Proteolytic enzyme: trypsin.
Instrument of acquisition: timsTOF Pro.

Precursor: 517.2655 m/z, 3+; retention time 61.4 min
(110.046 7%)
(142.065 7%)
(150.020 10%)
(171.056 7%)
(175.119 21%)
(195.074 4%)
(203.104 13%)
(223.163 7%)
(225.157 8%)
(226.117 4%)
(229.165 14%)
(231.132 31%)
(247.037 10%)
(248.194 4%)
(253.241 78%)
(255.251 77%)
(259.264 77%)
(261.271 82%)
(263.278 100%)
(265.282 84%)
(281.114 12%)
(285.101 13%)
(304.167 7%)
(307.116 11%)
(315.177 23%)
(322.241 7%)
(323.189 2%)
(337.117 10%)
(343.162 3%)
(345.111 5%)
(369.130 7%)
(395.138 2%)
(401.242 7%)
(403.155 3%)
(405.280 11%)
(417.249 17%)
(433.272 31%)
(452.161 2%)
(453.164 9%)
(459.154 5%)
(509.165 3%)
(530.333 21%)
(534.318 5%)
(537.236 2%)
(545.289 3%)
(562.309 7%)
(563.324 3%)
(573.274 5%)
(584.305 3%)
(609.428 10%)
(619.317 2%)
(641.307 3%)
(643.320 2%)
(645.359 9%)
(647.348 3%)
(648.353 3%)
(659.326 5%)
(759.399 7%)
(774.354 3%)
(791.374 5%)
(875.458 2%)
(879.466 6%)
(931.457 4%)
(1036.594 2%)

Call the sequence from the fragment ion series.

Precursor: m/z 517.2655; charge: 3+; neutral mass: 1548.775 Da.

y series (read from the C-terminus; start 19.018, water plus a proton):
y1 175.119: +156.101 = R
y2 304.167: +129.048 = E
y3 417.249: +113.082 = L/I
y4 530.333: +113.084 = L/I
y5 645.359: +115.026 = D
y6 759.399: +114.040 = N
y8 931.457: +172.058 = maybe D + G; order not shown
Step from the final y ion to the whole peptide (MH+): 618.32 = a gap, not read here

The b-ion series, read from the N-terminus, with a start of 1.007 (one proton):
b1 433.272: +432.265 = Q with the terminal +304.21
b2 562.309: +129.037 = E
b ion 791.374: +229.065 = maybe D + N; order not shown

From b 562.309, y 931.457 and the neutral mass: 57.02 = G

Partial sequence: (tmtpro)-QEG[gap 172.058]NDLLER. L = Leu or Ile.

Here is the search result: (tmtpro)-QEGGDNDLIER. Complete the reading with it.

GD accounts for the 172.058 gap (calc. 172.048).
Peptide mass: 1548.770 Da (calculated).

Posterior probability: 0.99
Assignments: 175.12 y1 | 304.17 y2 | 417.25 y3 | 530.33 y4 | 645.36 y5 | 759.40 y6 | 931.46 y8 | 433.27 b1 | 562.31 b2 | 791.37 b5 | 545.29 b2-NH3 | 659.33 b4-NH3 | 774.35 b5-NH3 | 405.28 a1 | 534.32 a2